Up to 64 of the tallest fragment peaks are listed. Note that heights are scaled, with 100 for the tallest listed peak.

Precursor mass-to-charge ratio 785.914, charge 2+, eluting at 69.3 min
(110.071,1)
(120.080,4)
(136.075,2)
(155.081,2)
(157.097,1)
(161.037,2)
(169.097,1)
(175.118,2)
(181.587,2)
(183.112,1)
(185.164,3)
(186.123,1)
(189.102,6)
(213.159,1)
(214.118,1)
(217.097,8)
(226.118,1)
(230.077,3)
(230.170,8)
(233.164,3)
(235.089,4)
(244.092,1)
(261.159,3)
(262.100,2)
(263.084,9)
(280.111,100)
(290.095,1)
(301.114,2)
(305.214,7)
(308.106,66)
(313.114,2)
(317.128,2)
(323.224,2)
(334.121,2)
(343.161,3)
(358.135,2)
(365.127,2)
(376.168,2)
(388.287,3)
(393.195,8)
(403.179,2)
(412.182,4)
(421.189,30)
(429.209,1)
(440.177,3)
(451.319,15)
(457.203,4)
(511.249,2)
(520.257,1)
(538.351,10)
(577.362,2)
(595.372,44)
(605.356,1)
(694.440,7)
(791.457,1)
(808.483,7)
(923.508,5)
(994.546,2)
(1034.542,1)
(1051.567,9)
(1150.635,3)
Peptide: C[Carbamidomethyl]FIVGADNVGSK[TMTpro]
Match confidence: 0.99
Calculated monoisotopic mass: 1569.8146 Da
Intensity explained: 81%
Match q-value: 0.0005
From protein: Large ribosomal subunit protein uL10 (Rplp0, P14869)
Protein positions: 27-38
Taxon: Mus musculus
Measured neutral mass: 1569.813 Da
Identified fragments:
- Imm-F, 120.080
- internal VG, 157.097
- internal IV-28, 185.164
- internal NV-28, 186.123
- internal IV, 213.159
- internal NV, 214.118
- internal DN, 230.077
- internal FI-28, 233.164
- internal GAD, 244.092
- internal FI, 261.159
- a2, 280.111
- b2-18, 290.095
- internal ADN, 301.114
- tag ion, 305.214
- b2, 308.106
- internal VGAD, 343.161
- internal GADN, 358.135
- a3, 393.195
- b3-18, 403.179
- b3, 421.189
- y1, 451.319
- b4, 520.257
- y2, 538.351
- y3-18, 577.362
- y3, 595.372
- y4, 694.440
- y5-17, 791.457
- y5, 808.483
- y6, 923.508
- y7, 994.546
- y8-17, 1034.542
- y8, 1051.567
- y9, 1150.635

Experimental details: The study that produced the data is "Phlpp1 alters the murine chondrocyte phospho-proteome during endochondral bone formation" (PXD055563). Sample origin: Mus musculus. Digested with trypsin. MS/MS acquired on Orbitrap Fusion Lumos.